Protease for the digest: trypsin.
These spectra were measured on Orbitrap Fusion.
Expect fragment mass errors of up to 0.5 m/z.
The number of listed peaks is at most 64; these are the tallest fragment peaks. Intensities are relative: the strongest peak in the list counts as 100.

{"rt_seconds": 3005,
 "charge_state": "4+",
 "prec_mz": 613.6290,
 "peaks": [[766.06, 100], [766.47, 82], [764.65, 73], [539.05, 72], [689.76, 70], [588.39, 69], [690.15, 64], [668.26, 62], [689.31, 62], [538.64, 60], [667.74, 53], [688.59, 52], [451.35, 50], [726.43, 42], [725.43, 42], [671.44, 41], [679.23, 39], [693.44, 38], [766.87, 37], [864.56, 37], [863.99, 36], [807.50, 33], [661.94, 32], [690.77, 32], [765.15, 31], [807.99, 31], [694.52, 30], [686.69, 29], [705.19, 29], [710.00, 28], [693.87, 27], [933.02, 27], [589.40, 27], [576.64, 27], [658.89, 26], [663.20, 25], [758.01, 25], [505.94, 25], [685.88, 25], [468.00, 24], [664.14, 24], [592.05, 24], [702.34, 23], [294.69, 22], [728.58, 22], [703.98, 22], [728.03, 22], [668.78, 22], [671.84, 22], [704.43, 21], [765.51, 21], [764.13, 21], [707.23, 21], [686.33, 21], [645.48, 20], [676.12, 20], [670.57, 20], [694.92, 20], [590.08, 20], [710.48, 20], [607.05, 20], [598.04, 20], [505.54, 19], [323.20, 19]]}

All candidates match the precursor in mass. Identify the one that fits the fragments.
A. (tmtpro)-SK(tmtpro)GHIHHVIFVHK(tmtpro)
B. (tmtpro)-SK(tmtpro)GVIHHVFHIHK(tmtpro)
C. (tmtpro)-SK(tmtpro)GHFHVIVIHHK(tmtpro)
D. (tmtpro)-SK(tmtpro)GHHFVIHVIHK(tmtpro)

The answer is C.

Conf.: firm, 98%
Assignments:
  451.35 y1
  588.39 y2
  725.43 y3
  758.01 b8(2+)
  807.50 b9(2+)
  863.99 b10(2+)
  933.02 b11(2+)
  589.40 y2 13C